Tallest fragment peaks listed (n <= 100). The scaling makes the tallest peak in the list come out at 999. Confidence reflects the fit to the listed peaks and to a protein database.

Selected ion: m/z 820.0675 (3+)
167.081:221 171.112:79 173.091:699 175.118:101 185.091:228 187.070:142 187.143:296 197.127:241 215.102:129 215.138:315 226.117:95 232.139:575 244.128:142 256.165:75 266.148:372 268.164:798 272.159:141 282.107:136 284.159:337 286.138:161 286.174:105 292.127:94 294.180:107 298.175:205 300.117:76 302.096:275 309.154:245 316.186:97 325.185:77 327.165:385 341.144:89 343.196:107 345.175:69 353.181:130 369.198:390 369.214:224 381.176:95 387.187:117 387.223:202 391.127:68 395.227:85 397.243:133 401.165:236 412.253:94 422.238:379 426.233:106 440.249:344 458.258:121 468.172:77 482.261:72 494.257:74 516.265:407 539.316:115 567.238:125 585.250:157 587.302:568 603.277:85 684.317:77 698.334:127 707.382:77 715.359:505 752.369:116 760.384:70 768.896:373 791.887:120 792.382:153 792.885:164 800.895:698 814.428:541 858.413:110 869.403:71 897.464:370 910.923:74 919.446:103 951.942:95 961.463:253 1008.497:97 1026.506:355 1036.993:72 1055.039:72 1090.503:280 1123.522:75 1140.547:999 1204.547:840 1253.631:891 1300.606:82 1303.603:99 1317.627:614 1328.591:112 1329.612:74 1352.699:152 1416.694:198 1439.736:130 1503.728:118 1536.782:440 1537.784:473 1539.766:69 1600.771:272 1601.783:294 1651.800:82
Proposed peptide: ATITAVDADPSVLNEM(ox)VQAFHGR
Probability: 99%
Also possible: n/a
Monoisotopic mass: 2457.1958 Da
Precursor error: -6.2 ppm
Share of listed intensity explained: 81%
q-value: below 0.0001
Organism: Flavobacterium johnsoniae
Precursor neutral mass: 2457.181 Da
Order not fixed by the main ion series: A1-T2, V6-D9
Ions assigned: 167.081 (int. PS-H2O), 171.112 (int. AV), 173.091 (b2), 175.118 (y1), 185.091 (int. PS), 187.070 (int. DA), 187.143 (int. TI-CO), 197.127 (int. TI-H2O), 215.102 (int. VD), 215.138 (int. TI), 232.139 (y2), 266.148 (int. PSV-H2O), 268.164 (b3-H2O), 272.159 (int. TAV), 282.107 (int. DPS-H2O), 284.159 (int. PSV), 286.138 (int. AVD), 286.174 (b3), 298.175 (int. TIT-H2O), 300.117 (int. DPS), 302.096 (int. DAD), 316.186 (int. TIT), 369.198 (y3), 369.214 (b4-H2O), 387.187 (int. TAVD), 387.223 (b4), 391.127 (int. NEM(ox)), 397.243 (int. PSVL), 401.165 (int. VDAD), 440.249 (b5-H2O), 458.258 (b5), 516.265 (y4), 539.316 (b6-H2O), 587.302 (y5), 698.334 (y6-NH3), 715.359 (y6), 752.369 (y13²⁺), 768.896 (y14-CH4SO²⁺), 791.887 (y14-H2O²⁺), 792.382 (y14-NH3²⁺), 792.885 (y14-NH3²⁺+i), 800.895 (y14²⁺), 814.428 (y7), 858.413 (b9), 897.464 (y8-CH4SO), 961.463 (y8), 1026.506 (y9-CH4SO), 1090.503 (y9), 1140.547 (y10-CH4SO), 1204.547 (y10), 1253.631 (y11-CH4SO), 1300.606 (y11-NH3), 1317.627 (y11), 1352.699 (y12-CH4SO), 1416.694 (y12), 1439.736 (y13-CH4SO), 1503.728 (y13), 1536.782 (y14-CH4SO), 1537.784 (y14-CH4SO+i), 1600.771 (y14), 1601.783 (y14+i), 1651.800 (y15-CH4SO)

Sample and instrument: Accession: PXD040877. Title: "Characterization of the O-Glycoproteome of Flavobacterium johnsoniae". Sample: Flavobacterium johnsoniae UW101. Digestion enzyme: trypsin. Recorded on Orbitrap Fusion Lumos.